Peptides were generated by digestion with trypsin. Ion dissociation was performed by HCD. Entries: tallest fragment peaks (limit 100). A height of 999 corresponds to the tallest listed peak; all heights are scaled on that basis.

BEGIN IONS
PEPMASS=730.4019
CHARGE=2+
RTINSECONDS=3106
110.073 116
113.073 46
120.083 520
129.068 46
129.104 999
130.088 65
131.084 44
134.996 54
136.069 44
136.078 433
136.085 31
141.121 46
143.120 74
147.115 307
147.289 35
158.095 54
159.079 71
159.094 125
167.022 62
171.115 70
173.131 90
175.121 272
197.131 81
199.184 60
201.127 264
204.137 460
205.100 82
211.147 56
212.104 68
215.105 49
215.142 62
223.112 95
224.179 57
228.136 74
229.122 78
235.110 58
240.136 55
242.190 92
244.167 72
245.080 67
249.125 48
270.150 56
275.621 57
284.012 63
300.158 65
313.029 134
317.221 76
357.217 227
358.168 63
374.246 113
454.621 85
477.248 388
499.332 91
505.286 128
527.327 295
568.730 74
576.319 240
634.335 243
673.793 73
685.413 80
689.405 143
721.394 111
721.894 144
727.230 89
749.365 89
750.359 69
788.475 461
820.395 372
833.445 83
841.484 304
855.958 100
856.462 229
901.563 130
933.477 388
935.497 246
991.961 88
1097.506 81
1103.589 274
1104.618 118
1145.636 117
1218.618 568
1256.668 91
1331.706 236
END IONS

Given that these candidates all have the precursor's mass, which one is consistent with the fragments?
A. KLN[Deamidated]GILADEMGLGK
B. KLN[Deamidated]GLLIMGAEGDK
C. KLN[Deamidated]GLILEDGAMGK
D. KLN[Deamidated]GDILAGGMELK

Choice A, KLN[Deamidated]GILADEMGLGK. Matched b and y fragment ions: 15 for A, 9 for B, 11 for C and 7 for D.

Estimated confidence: firm, 99%
Ions assigned: 129.104 y1-H2O; 130.088 y1-NH3; 147.115 y1; 204.137 y2; 224.179 b2-H2O; 228.136 GLG internal; 242.190 b2; 300.158 LAD internal; 317.221 y3; 357.217 b3; 374.246 y4; 499.332 a5; 505.286 y5; 527.327 b5; 634.335 y6; 721.394 precursor-H2O 2+; 721.894 precursor-NH3 2+; 749.365 y7; 820.395 y8; 933.477 y9; 1103.589 y11; 1218.618 y12; 1256.668 b12; 1331.706 y13